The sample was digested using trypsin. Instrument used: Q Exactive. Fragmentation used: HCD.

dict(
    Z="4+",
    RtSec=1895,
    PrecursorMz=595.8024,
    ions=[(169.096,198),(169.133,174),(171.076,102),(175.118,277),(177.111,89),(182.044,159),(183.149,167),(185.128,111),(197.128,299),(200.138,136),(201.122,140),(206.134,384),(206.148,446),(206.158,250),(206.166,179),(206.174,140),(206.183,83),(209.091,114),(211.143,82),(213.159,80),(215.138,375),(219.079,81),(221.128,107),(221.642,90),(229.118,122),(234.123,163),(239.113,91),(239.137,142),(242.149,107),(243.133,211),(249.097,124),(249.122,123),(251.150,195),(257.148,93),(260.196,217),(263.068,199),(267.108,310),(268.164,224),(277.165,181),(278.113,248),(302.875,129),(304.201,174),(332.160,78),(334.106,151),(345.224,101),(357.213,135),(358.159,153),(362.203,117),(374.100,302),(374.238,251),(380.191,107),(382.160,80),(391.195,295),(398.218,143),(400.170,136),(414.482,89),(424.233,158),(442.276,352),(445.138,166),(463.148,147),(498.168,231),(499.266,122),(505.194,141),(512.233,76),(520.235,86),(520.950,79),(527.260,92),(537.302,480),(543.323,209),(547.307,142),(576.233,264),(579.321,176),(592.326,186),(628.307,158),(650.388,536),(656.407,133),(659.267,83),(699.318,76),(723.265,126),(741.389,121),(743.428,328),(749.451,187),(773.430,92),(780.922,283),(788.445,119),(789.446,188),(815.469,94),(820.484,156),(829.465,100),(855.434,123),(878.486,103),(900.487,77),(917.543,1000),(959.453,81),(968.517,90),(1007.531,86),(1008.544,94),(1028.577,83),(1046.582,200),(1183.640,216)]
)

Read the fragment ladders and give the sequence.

With m/z 595.8024 and charge 4+, the precursor has a neutral mass of 2379.180 Da.

y series, reading in from the C-terminus, initial value water plus a proton (19.018):
y2 260.196: +241.178 = a gap that fits K + L/I (order open)
y3 374.238: +114.042 = N
y4 537.302: +163.064 = Y
y5 650.388: +113.086 = L/I
y6 749.451: +99.063 = V
y7 820.484: +71.033 = A
y8 917.543: +97.059 = P
y9 1046.582: +129.039 = E
y10 1183.640: +137.058 = H
From: last y ion; to: whole peptide (MH+); difference: 1196.55 = an open gap

Reading from the N-terminal end, the b series starts at a proton (1.007):
b2 243.133: +242.126 = a gap that fits E + L/I, or K + N (order open)
b3 358.159: +115.026 = D
b4 505.194: +147.035 = M(+15.99)
b5 576.233: +71.039 = A
b6 723.265: +147.032 = M(+15.99)

b 723.265 plus y 1183.640 differs from the neutral mass plus two protons by 474.29 = an open gap

That gives <gap 242.126>DM[Oxidation]AM[Oxidation]<gap 474.29>HEPAVLYN<gap 241.178>; these steps do not settle the rest. Leu and Ile weigh the same, so both are written L.

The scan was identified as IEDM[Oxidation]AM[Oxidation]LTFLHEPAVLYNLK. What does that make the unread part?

IE accounts for the 242.126 gap (calc. 242.127).
LTFL accounts for the 474.29 gap (calc. 474.284).
LK accounts for the 241.178 gap (calc. 241.179).
Calculated mass 2379.185 Da; observed 2379.180 Da.

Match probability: 0.99
Annotation:
917.543  y8
650.388  y5
537.302  y4
215.138  a2
391.195  int. LYN
576.233  b5
374.238  y3
268.164  int. PAV
260.196  y2
1183.640  y10
243.133  b2
1046.582  y9
749.451  y6
592.326  y10^2+
820.484  y7
358.159  b3
334.106  int. DM[Oxidation]A
463.148  int. EDM[Oxidation]A
398.218  int. FLH
505.194  b4
357.213  y3-NH3
723.265  b6
499.266  int. TFLH
362.203  int. LTF
380.191  int. LHE
829.465  y14^2+
527.260  int. FLHE
659.267  b6-CH4SO
1028.577  y9-H2O
332.160  int. AM[Oxidation]L
512.233  b5-CH4SO